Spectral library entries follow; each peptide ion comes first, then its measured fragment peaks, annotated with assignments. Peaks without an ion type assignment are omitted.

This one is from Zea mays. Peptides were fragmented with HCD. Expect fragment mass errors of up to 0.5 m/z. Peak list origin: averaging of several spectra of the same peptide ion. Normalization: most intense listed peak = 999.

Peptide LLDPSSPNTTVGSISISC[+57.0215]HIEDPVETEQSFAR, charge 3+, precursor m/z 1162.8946
mz=175.20 | rel=182 | ion=y1
mz=199.22 | rel=301 | ion=a2
mz=227.25 | rel=217 | ion=b2
mz=342.22 | rel=412 | ion=b3
mz=369.24 | rel=182 | ion=y6 2+
mz=595.41 | rel=218 | ion=b6-H2O
mz=608.43 | rel=252 | ion=y5
mz=613.43 | rel=272 | ion=b6
mz=838.48 | rel=321 | ion=y7
mz=953.26 | rel=350 | ion=y16 2+
mz=967.60 | rel=239 | ion=y8
mz=1153.53 | rel=211 | ion=y20 2+ or b22-H2O 2+
mz=1165.62 | rel=478 | ion=b12-NH3
mz=1181.89 | rel=671 | ion=y21 2+
mz=1182.81 | rel=741 | ion=b12
mz=1278.67 | rel=354 | ion=y11
mz=1279.64 | rel=244 | ion=y11 isotope
mz=1281.89 | rel=345 | ion=y23 2+
mz=1407.72 | rel=357 | ion=y12
mz=1438.14 | rel=999 | ion=y26 2+
mz=1520.84 | rel=246 | ion=y13
mz=1521.81 | rel=218 | ion=y13 isotope
Certainty: high, 99%